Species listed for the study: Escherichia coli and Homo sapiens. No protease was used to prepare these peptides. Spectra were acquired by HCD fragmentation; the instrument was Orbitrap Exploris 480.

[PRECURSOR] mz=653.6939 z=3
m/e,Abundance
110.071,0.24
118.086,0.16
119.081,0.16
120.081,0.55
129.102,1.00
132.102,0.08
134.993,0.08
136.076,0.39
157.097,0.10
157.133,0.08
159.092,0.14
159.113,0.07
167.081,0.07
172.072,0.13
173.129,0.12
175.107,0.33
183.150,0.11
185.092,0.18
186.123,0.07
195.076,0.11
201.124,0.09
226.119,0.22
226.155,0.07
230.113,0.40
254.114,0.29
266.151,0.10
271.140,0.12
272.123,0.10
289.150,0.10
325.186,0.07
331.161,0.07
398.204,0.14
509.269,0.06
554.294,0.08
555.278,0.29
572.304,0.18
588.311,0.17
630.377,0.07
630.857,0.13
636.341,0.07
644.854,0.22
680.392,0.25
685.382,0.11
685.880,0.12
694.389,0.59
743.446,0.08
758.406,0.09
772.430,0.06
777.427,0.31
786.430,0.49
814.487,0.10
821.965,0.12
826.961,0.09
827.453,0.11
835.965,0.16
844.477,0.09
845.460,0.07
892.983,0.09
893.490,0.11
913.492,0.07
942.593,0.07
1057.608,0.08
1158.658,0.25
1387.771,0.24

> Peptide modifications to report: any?
Modifications to report: none.

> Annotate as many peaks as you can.
694.389 -> b12^2 | 120.081 -> imm(F) | 786.430 -> b14^2 | 230.113 -> b2 | 175.107 -> y2 | 777.427 -> b14-18^2 | 555.278 -> y6-17 | 1387.771 -> b12 | 644.854 -> b11^2 | 572.304 -> y6 | 185.092 -> internal-PS | 588.311 -> b10^2 | 118.086 -> y1 | 835.965 -> b15^2 | 398.204 -> internal-PSVN | 172.072 -> internal-NG | 271.140 -> y3-18 | 685.880 -> b12-17^2 | 893.490 -> b16^2+i | 827.453 -> b15-17^2 | 685.382 -> b12-18^2 | 272.123 -> y3-17 | 157.097 -> y2-18 | 289.150 -> y3 | 758.406 -> b7 | 826.961 -> b15-18^2 | 892.983 -> b16^2 | 554.294 -> y6-18 | 167.081 -> internal-PS-18 | 331.161 -> b3 | 636.341 -> b11-17^2

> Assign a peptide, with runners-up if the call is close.
TQTDKALFNRLVPSVNGV
Match confidence: very strong

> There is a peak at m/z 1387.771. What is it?
You are looking at b12 at m/z 1387.771, which corresponds to the first 12 residues (TQTDKALFNRLV), charge 1+.

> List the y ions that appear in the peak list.
y1, y2, y3 and y6.

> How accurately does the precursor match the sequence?
The calculated m/z is 653.6935, so the error is +0.7 ppm.

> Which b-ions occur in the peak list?
b2, b3, b7, b10, b11, b12, b14, b15 and b16.